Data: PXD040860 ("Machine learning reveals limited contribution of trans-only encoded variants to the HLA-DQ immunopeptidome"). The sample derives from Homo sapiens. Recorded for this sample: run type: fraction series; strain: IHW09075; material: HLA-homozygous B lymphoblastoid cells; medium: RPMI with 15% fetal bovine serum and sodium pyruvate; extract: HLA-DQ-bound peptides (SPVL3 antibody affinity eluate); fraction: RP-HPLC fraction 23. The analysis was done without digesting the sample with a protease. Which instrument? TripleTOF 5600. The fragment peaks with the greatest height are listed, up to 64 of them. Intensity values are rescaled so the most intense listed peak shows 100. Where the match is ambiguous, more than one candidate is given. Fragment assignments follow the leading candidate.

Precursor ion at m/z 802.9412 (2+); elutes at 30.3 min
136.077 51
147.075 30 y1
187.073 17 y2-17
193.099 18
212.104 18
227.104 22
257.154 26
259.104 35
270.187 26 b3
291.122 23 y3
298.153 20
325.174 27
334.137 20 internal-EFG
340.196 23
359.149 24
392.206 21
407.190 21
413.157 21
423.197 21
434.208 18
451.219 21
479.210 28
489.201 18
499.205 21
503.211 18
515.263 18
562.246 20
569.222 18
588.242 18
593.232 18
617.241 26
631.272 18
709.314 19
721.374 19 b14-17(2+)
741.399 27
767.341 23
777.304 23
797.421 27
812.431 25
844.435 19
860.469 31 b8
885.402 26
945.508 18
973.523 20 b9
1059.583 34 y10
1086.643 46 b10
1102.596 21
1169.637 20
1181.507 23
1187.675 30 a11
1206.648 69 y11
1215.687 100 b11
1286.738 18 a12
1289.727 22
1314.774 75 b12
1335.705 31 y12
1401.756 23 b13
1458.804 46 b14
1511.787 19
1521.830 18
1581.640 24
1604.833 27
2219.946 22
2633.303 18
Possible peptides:
  IGVEFGTRIIEVSGQ (very high, 99%)
Modified residues: none; Backbone bonds with an ion: 10 of 14; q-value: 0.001; Protein match: Ras-related protein Rab-14 (RAB14, P61106); Protein positions: 44-58; Protein's organism: Homo sapiens